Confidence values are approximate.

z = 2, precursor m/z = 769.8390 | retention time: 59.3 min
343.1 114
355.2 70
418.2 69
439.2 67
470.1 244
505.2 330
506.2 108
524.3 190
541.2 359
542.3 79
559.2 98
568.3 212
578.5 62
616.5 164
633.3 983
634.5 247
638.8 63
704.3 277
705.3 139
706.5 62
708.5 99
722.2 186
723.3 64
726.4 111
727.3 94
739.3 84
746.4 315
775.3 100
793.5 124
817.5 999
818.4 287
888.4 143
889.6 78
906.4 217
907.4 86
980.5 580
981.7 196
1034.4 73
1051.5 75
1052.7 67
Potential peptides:
1. EDQDAYAIQSNER, very high, 99%
PTMs: none
Intensity explained: 78%
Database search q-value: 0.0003
Ions assigned: y3 = 418.2, y4 = 505.2, y5 = 633.3, y6 = 746.4, y7 = 817.5, y8 = 980.5, y9 = 1051.5, b5 = 559.2, b6 = 722.2, b8 = 906.4, b9 = 1034.4, y11-18^2 = 638.8, b3-18 = 355.2, b5-18 = 541.2, b6-18 = 704.3, b7-18 = 775.3, b8-18 = 888.4, y4+i = 506.2, y5+i = 634.5, b6-18+i = 705.3, b6+i = 723.3, y7+i = 818.4, b8-18+i = 889.6, b8+i = 907.4, y8+i = 981.7

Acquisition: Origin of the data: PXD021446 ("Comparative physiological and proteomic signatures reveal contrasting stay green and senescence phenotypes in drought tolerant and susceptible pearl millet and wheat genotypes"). Organisms in this study: Triticum aestivum and [Pennisetum] glaucum subsp. monodii. Conditions of this sample: extract: total protein, SDS-PAGE pre-fractionated, in-gel tryptic digest. Proteins were subjected to digestion with trypsin. Run on LTQ Orbitrap Elite, fragmented with CID. Fragment masses are of low resolution, good to about 0.5 m/z.